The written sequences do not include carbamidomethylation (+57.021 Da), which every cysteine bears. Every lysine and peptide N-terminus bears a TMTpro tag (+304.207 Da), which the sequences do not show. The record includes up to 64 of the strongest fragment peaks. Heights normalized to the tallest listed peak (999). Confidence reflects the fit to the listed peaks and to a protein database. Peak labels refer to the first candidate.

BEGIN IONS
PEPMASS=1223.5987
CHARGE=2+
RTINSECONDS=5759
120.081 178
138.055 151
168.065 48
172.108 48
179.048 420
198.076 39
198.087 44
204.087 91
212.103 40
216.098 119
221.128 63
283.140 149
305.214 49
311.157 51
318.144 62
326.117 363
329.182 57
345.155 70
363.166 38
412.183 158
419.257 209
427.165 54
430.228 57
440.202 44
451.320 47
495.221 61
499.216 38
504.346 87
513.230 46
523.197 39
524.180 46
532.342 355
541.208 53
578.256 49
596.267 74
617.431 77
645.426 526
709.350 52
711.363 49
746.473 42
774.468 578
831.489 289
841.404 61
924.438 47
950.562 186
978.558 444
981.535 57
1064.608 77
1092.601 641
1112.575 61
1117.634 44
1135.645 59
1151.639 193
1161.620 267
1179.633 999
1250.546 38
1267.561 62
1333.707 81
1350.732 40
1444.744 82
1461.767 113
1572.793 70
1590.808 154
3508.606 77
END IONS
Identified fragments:
| m/z | ion |
|---|---|
| 179.05 | y1 |
| 326.12 | y2 |
| 427.17 | y3 |
| 541.21 | y4 |
| 1267.56 | y11 |
| 419.26 | b1 |
| 532.34 | b2 |
| 645.43 | b3 |
| 774.47 | b4 |
| 831.49 | b5 |
| 978.56 | b6 |
| 1092.60 | b7 |
| 1179.63 | b8 |
| 1333.71 | b10 |
| 1461.77 | b11 |
| 1590.81 | b12 |
| 523.20 | y4-18 |
| 524.18 | y4-17 |
| 1250.55 | y11-17 |
| 1161.62 | b8-18 |
| 1444.74 | b11-17 |
| 1572.79 | b12-18 |
| 504.35 | a2 |
| 617.43 | a3 |
| 746.47 | a4 |
| 950.56 | a6 |
| 1064.61 | a7 |
| 1151.64 | a8 |
| 198.09 | int. NT-18 |
| 216.10 | int. NT |
| 283.14 | int. PGQ |
| 329.18 | int. TLN |
| 345.16 | int. NTF-18 |
| 363.17 | int. NTF |
| 412.18 | int. PGQE |
| 430.23 | int. TTLN |
| 513.23 | int. PGQET |
| 120.08 | imm(F) |
| 305.21 | cleaved tag |
Possible peptides:
1) NLIEGFNSPGQETTLNTFC | very strong, 99%
Chemical formula: C100[13C]7H165N25[15N]2O36S; Precursor error: +0.9 ppm; Organism: Rattus norvegicus; Neutral mass: 2445.183 Da; Order taken from the database: P9-G10, T13-L15

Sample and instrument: Sample species: Rattus norvegicus. Recorded for this sample: material: hippocampus; time: aged (70 weeks old at start); tmt mix: ethanol gavage and water gavage rats; fraction: 1. Enzyme used for proteolysis: trypsin. Instrument for these spectra: Q Exactive HF.